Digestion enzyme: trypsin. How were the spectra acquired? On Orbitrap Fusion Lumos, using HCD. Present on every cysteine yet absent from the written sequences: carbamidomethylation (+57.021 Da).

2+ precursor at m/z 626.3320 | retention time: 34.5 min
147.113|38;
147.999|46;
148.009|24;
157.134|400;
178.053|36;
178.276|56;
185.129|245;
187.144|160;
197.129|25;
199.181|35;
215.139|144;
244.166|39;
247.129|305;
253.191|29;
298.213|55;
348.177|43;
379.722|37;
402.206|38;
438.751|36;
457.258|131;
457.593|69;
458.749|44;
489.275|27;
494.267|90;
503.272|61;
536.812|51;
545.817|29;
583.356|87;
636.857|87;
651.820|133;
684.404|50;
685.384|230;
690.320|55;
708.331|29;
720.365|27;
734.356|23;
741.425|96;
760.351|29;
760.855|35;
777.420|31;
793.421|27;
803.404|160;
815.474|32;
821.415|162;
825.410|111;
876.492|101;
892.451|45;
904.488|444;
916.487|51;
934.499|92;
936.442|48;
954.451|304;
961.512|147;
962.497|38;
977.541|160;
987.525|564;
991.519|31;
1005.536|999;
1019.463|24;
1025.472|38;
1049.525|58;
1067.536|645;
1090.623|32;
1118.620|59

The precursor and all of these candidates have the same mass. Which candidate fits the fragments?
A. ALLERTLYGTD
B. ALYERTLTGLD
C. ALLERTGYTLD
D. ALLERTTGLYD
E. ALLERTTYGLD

C = ALLERTGYTLD. Count of matched b and y ions: 8 for A, 7 for B, 14 for C, 8 for D and 11 for E.

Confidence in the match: firm
Peak assignments: 157.134 -> a2 | 185.129 -> b2 | 187.144 -> internal TL-CO | 197.129 -> internal TL-H2O | 215.139 -> internal TL | 247.129 -> y2 | 298.213 -> b3 | 348.177 -> y3 | 494.267 -> b9-H2O++ | 503.272 -> b9++ | 583.356 -> b5 | 684.404 -> b6 | 741.425 -> b7 | 825.410 -> y7 | 876.492 -> a8 | 904.488 -> b8 | 936.442 -> y8-H2O | 954.451 -> y8 | 977.541 -> a9 | 987.525 -> b9-H2O | 1005.536 -> b9 | 1049.525 -> y9-H2O | 1067.536 -> y9 | 1090.623 -> a10 | 1118.620 -> b10